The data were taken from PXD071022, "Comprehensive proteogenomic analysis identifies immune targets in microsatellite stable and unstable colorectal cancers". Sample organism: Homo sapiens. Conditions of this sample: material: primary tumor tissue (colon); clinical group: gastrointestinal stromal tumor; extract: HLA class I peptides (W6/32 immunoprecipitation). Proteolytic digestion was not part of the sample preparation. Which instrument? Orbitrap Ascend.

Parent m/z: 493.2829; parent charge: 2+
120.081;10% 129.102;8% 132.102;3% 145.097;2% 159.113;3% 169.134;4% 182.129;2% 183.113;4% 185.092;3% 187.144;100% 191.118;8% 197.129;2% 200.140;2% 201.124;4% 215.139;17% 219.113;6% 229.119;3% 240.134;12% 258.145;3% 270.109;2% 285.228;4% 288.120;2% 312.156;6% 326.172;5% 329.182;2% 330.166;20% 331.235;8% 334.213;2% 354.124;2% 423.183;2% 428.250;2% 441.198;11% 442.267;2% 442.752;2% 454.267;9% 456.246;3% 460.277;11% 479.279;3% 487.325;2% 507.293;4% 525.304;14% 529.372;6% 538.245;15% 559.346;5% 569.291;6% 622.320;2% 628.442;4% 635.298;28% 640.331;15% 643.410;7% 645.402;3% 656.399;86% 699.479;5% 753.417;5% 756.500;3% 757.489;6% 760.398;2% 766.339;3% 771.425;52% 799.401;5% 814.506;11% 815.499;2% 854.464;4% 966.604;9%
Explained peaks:
* 132.102 = y1
* 331.235 = y3
* 460.277 = y4
* 559.346 = y5
* 656.399 = y6
* 771.425 = y7
* 215.139 = b2
* 330.166 = b3
* 854.464 = b8
* 442.267 = y4-H2O
* 753.417 = y7-H2O
* 197.129 = b2-H2O
* 312.156 = b3-H2O
* 187.144 = a2
* 200.140 = internal KA
* 201.124 = internal LD-CO
* 229.119 = internal LD
* 240.134 = internal EK-H2O
* 258.145 = internal EK
* 326.172 = internal LDP
* 329.182 = internal EKA
* 428.250 = internal VEKA
* 441.198 = internal DPVE
* 454.267 = internal PVEK
* 525.304 = internal PVEKA
Peptide: TLDPVEKAL
P(correct): 0.99
Chemical formula: C44H76N10O15
Calculated monoisotopic mass: 984.5492 Da
Intensity explained: 65%
Precursor neutral mass: 984.551 Da
Order not fixed by the main ion series: T1-L2, K7-A8
Likely interfering peptide: ATDAVGIVLK (2+, m/z 493.80): b3 288.120, y5 529.372, y6 628.442, y7 699.479, y8 814.506